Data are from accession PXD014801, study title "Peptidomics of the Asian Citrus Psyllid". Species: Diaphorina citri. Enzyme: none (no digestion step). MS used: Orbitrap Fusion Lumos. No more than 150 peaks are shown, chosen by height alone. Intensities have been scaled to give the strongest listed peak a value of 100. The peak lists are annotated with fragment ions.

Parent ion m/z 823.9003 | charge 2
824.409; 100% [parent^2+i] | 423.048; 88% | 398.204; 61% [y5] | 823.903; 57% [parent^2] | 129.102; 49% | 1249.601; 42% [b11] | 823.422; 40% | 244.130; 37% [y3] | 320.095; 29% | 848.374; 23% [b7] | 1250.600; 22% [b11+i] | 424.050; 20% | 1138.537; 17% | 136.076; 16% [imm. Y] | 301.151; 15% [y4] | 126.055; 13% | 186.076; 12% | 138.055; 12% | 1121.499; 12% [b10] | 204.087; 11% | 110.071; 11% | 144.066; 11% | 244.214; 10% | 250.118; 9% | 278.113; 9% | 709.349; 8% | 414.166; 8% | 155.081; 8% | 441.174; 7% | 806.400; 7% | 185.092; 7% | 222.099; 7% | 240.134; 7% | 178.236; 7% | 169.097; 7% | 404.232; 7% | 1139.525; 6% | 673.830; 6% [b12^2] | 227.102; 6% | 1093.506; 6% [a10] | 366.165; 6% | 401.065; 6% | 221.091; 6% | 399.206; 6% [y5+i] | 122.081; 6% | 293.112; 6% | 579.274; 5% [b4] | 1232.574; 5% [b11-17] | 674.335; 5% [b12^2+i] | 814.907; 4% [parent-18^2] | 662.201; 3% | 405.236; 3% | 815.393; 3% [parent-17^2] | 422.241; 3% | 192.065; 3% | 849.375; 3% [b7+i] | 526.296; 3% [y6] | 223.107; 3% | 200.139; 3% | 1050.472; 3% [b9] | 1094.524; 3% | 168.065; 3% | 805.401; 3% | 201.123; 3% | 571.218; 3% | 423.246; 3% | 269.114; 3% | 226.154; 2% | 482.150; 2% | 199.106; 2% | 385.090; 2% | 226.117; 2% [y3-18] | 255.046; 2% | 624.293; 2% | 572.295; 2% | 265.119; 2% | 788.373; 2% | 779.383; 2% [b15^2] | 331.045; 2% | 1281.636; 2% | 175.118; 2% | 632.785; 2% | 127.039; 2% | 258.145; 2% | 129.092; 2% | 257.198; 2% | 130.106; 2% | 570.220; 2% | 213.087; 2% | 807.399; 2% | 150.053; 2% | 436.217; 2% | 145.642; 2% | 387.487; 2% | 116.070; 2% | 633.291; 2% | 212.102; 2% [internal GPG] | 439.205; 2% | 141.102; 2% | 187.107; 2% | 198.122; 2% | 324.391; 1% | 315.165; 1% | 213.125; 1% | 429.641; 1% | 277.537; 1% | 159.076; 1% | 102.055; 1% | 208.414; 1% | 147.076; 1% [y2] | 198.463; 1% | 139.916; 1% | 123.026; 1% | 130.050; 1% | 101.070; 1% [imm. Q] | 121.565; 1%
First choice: RYQMPGDTTAKPGPGA
Chance of being right: 0.99
Theoretical neutral mass: 1645.7882 Da
Precursor mass error: -1.3 ppm
Backbone bonds with an ion: 9 of 15
Precursor neutral mass: 1645.786 Da